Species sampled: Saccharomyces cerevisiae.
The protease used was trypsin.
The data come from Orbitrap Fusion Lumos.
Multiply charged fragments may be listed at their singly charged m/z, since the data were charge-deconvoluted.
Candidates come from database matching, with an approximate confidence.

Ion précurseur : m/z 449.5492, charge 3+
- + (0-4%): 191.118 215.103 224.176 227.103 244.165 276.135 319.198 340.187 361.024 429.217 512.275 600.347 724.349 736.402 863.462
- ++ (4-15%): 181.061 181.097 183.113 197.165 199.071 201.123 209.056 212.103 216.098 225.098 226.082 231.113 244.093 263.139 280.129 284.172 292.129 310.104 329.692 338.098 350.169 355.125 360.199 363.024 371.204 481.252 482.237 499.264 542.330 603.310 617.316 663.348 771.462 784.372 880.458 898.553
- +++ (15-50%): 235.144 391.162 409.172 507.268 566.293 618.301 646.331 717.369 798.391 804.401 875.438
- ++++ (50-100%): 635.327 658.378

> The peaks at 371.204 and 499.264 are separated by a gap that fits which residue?
The spacing of 128.060 matches glutamine (Q), whose residue mass is 128.059.

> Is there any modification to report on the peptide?
No modifications to list.

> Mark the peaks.
y2 +HK: 284.17
y3 +S: 371.20
y4 +Q: 499.26
y5 +F: 646.33
y6 +A: 717.37
y7 +S: 804.40
y8 +A: 875.44
b2 +EN: 244.09
y4-H2O: 481.25
y4-NH3: 482.24
y8-H2O++: 429.22
b2-H2O: 226.08
b3-H2O: 355.13
a2: 216.10

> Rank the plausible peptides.
ENEVASAFQSHK
Probability: 99%
Next best: -

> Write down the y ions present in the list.
y2, y3, y4, y5, y6, y7 and y8.